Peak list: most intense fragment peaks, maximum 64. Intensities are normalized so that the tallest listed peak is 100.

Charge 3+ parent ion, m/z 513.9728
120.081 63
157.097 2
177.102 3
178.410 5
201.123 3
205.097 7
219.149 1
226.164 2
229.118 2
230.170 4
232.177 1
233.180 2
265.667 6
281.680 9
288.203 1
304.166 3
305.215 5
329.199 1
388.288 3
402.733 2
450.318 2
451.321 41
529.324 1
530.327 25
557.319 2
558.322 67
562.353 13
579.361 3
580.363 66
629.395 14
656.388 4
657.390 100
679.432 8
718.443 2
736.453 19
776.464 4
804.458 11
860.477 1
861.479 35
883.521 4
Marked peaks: 120.08 immonium F; 157.10 int GV; 177.10 int FG-28; 201.12 int VE-28; 205.10 int FG; 226.16 y1^2; 229.12 int VE; 281.68 y2-18^2; 304.17 int VFG; 305.22 intact tag; 451.32 y1; 530.33 a3; 558.32 b3; 562.35 y2-18; 580.36 y2; 629.40 a4; 657.39 b4; 679.43 y3; 718.44 y4-18; 736.45 y4; 776.46 a5; 804.46 b5; 861.48 b6; 883.52 y5
Best match: (tmtpro)-D(-h2o)GVVFGVEK(tmtpro), 0.85 / something unlisted, 0.15
Molecular formula: C59[13C]14H116N12[15N]4O19
Theoretical neutral mass: 1538.8954 Da
Precursor mass error: +0.8 ppm
Bond coverage: 6 of 8
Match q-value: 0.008
Protein: Proteasome subunit alpha type-3 (PSMA3, P25788)
Location: 44-52

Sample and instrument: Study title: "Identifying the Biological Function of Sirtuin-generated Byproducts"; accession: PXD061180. Taxonomy: Homo sapiens. Experimental condition: strain: HCT116; material: cell lysate; extract: soluble fraction after 48-58 °C heat gradient; multiplexed treatments: water control, O-acetyl-ADP-ribose, ADP-ribose, nicotinamide, NAD, AMP (1 mM each). The proteins underwent trypsin digestion. Instrument = Orbitrap Fusion Lumos; fragmentation = HCD.